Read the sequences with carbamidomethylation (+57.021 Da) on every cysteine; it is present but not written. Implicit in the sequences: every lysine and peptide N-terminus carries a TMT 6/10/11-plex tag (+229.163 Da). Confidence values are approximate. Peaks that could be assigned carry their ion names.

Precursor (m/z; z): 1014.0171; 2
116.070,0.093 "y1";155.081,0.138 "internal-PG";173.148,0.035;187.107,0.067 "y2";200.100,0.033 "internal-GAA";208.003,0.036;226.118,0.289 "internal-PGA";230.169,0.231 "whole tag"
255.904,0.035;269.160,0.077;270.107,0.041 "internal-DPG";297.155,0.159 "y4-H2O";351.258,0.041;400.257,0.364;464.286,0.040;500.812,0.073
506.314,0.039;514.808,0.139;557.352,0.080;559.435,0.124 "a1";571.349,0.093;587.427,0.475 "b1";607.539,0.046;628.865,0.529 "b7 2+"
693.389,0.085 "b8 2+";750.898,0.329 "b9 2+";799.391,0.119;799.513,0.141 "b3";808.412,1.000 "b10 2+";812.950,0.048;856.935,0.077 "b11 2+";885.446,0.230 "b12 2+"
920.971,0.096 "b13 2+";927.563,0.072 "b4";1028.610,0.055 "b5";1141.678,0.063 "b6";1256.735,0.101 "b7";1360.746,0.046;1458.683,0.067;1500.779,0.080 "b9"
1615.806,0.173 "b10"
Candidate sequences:
#1 KPDQTLDEDDPGAAP: near certain
Mods: only the fixed ones
Calculated monoisotopic mass: 2026.0261 Da
Mass error: -3.2 ppm
Cleavages seen: 13 of 14
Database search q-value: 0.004
Source protein: Basigin (Bsg, P18572)
Position in protein: 354-368
Protein's organism: Mus musculus
Peptide ends: one end was not made by the enzyme
Stretches of unproven order: P2-D3

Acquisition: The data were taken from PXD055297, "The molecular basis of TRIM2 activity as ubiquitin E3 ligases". Species listed for the study: Homo sapiens and Mus musculus. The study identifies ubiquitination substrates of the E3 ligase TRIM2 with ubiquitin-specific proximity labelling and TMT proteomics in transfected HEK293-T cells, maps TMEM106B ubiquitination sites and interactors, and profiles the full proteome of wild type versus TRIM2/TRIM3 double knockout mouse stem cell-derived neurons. Lysis, reduction/alkylation, SP3 trypsin digestion, TMT isobaric labelling, pooling, offline high pH reversed-phase fractionation; nanoLC C18 with DDA on Orbitrap Fusion Lumos, positive mode. Conditions of this sample: method: TMT isobaric labelling, high pH reversed-phase fractionation, nanoLC-MS/MS DDA; fraction: fraction 7. The protease here was trypsin. Which fragmentation method? HCD.